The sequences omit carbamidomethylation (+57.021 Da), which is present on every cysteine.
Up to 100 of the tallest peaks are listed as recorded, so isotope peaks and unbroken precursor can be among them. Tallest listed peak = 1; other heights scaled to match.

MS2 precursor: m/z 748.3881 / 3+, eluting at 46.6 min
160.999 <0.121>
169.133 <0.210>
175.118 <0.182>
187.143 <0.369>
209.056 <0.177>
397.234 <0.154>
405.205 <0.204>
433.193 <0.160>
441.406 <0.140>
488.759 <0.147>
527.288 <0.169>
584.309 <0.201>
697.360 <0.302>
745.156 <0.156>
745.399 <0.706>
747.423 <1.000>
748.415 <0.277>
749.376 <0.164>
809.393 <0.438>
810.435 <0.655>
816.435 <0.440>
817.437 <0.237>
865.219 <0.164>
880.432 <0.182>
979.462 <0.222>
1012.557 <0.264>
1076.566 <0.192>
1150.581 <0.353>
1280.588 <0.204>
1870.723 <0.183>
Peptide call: SNRPELIKDNPVAPQM[Oxidation]YVR
Certainty: 90%
Runners-up: -
Modified residues: oxidation on M16; Elemental formula: C97H159N29O30S; Mass error: -4.6 ppm; Explained intensity: 54%; Bond coverage: 7 of 18; Protein match: Uncharacterized protein (NITMOv2_2214, A0A0K2GCE6); Location: 4-22; Taxon: Nitrospira moscoviensis; Precursor neutral mass: 2242.142 Da
Labelled peaks: 175.118 y1, 405.205 y6^2, 527.288 b9^2, 584.309 b10^2, 697.360 b6, 745.399 y6-CH4SO, 809.393 y6, 810.435 b7, 816.435 y7-CH4SO, 817.437 y7-CH4SO 13C, 880.432 y7, 1012.557 y9-CH4SO, 1076.566 y9, 1150.581 b10-NH3

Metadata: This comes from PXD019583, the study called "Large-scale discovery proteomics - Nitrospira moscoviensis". This one is from Nitrospira moscoviensis. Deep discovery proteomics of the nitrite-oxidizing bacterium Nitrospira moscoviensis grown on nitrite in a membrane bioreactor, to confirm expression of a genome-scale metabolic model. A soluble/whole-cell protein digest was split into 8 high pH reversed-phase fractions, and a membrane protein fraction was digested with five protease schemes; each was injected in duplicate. Experimental condition: run type: fraction series; strain: M-1; genome: NZ_CP011801.1; material: cells; medium: NOB mineral salts medium with nitrite; setting: membrane bioreactor, steady state; extract: soluble protein fraction, high pH reversed-phase fractionated; fraction: high pH fraction 4. Protease: trypsin. The instrument in this experiment was Q Exactive.